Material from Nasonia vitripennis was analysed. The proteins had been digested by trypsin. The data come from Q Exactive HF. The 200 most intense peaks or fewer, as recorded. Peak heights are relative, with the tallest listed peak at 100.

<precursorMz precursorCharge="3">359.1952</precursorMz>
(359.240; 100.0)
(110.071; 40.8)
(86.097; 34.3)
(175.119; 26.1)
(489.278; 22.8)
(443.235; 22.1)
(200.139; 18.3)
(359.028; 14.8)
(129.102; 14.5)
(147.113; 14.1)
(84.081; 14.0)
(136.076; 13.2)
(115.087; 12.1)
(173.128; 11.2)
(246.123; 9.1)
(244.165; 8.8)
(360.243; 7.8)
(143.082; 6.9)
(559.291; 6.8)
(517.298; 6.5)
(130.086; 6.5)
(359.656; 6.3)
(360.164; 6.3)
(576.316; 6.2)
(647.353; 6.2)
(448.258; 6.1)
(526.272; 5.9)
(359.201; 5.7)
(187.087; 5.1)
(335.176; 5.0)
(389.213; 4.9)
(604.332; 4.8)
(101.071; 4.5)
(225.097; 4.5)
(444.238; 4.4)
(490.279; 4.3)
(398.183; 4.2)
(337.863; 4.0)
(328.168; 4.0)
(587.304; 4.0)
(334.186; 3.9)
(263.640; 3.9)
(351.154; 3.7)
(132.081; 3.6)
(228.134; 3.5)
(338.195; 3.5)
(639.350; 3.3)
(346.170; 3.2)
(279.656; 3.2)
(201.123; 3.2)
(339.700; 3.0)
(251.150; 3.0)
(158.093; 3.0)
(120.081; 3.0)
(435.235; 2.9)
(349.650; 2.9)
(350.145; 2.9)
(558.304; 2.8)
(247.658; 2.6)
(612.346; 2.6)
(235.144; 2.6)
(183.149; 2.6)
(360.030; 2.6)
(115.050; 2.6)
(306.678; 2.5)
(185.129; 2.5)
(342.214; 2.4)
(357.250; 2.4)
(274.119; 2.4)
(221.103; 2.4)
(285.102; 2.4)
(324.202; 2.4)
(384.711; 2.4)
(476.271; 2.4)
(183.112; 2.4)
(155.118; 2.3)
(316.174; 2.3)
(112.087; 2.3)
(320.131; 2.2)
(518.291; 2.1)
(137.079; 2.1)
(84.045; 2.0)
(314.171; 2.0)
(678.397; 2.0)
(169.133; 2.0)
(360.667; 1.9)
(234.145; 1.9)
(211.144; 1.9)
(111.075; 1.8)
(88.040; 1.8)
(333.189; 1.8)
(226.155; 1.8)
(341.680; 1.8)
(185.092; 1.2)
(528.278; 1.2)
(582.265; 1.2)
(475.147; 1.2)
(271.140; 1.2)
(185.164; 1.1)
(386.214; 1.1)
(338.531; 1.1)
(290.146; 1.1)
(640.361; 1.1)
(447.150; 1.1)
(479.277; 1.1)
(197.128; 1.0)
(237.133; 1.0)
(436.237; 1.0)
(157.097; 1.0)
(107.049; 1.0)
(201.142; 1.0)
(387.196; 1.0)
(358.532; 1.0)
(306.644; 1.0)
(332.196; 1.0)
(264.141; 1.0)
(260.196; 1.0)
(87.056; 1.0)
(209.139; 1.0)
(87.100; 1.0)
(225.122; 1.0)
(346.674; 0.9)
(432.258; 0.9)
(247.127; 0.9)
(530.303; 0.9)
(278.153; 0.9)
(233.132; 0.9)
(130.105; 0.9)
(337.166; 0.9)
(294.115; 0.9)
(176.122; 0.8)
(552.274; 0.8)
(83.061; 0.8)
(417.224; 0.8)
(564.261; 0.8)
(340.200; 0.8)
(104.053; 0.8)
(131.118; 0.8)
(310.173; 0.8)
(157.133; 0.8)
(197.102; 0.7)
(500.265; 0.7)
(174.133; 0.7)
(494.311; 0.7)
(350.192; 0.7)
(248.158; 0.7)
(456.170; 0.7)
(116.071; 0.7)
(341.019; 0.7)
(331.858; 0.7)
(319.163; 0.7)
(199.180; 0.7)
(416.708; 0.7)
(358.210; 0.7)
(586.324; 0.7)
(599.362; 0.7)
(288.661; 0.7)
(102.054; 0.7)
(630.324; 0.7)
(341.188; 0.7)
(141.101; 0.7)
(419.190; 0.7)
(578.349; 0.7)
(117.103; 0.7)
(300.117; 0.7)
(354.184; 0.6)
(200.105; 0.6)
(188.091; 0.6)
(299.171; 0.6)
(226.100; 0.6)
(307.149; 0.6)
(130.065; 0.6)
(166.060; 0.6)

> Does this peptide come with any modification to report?
Yes, this peptide has oxidation on M2.

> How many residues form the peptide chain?
A total of 9 residues.

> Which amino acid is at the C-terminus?
K (lysine).

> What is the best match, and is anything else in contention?
- HM(+15.99)LPSHLPK - very high

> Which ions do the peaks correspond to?
84.081 (imm K-NH3), 86.097 (imm L/I), 87.100 (imm L/I isotope), 104.053 (imm M), 110.071 (imm H), 111.075 (imm H isotope), 129.102 (y1-H2O), 130.086 (y1-NH3), 130.105 (y1-H2O isotope), 147.113 (y1), 221.103 (b2-CH4SO), 226.155 (y2-H2O), 244.165 (y2), 247.658 (y4++), 248.158 (y4++ isotope), 285.102 (b2), 334.186 (b3-CH4SO), 337.863 (precursor-CH4SO+++), 338.195 (precursor-CH4SO+++ isotope), 338.531 (precursor-CH4SO+++ 2nd isotope), 339.700 (y6++), 340.200 (y6++ isotope), 357.250 (y3), 398.183 (b3), 416.708 (b7++), 435.235 (internal LPSH), 436.237 (internal LPSH isotope), 494.311 (y4), 564.261 (b5-H2O), 582.265 (b5), 678.397 (y6)